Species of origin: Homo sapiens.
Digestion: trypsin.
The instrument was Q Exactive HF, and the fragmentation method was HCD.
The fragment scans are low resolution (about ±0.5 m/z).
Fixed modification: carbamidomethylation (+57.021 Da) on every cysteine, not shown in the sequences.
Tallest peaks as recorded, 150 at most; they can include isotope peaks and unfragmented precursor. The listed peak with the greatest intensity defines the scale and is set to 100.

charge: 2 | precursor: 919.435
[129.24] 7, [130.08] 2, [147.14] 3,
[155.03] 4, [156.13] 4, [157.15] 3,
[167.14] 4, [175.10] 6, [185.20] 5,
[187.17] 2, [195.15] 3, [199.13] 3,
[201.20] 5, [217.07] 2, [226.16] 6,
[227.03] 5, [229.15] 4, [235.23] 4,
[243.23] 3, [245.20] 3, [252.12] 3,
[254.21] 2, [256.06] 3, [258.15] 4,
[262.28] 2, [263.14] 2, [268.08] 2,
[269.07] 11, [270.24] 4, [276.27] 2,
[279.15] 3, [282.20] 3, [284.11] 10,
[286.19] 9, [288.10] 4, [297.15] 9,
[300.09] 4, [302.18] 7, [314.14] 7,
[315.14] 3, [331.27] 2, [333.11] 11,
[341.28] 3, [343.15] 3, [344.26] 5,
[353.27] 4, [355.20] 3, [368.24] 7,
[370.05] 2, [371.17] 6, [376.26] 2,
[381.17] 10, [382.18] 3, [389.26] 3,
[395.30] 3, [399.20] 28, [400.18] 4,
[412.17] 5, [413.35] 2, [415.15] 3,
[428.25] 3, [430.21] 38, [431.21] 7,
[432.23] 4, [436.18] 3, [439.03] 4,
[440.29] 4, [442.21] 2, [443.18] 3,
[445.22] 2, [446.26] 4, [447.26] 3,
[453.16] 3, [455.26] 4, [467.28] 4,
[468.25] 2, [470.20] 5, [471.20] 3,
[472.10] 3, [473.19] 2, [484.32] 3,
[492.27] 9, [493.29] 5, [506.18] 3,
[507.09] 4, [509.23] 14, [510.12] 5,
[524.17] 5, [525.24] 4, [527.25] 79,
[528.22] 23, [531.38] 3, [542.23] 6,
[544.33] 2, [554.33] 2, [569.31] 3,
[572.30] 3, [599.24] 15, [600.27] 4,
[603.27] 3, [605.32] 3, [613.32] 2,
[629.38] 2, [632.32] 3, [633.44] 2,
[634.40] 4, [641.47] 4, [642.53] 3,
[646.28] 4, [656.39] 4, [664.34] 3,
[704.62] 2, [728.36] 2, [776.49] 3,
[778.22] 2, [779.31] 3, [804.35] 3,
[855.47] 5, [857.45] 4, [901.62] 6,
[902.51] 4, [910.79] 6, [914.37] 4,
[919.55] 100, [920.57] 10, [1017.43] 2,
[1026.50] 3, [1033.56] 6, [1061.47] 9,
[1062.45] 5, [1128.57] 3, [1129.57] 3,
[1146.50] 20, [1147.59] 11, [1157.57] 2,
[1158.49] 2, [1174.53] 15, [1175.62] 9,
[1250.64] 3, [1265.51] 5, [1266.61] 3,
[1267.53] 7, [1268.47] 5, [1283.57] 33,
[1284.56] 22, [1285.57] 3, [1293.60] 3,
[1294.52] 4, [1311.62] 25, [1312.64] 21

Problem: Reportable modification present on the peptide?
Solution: The answer is no.

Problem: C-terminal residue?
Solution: K = lysine.

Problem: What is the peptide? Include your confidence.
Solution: ERPTDEEGFLHPPGEK
Assignment confidence: 0.99

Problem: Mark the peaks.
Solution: y1 = 147.14 | b2-H2O = 268.08 | b2-NH3 = 269.07 | b2 = 286.19 | y3 = 333.11 | a3 = 355.20 | y4-H2O = 412.17 | y4 = 430.21 | y4 13C = 431.21 | b4-NH3 = 467.28 | b4 = 484.32 | y5-H2O = 509.23 | y5-H2O 13C = 510.12 | y5 = 527.25 | y5 13C = 528.22 | b5 = 599.24 | b5 13C = 600.27 | y6-H2O = 646.28 | y6 = 664.34 | b6 = 728.36 | b7 = 857.45 | b8 = 914.37 | b9 = 1061.47 | b9 13C = 1062.45 | a10 = 1146.50 | b10 = 1174.53 | b10 13C = 1175.62 | a11 = 1283.57 | b11-H2O = 1293.60 | b11-NH3 = 1294.52 | b11 = 1311.62 | b11 13C = 1312.64

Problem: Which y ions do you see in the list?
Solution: y1, y3, y4, y5 and y6.

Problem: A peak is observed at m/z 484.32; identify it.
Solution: The ion b4 gives the peak at m/z 484.32; it corresponds to the first 4 residues (ERPT), charge 1+.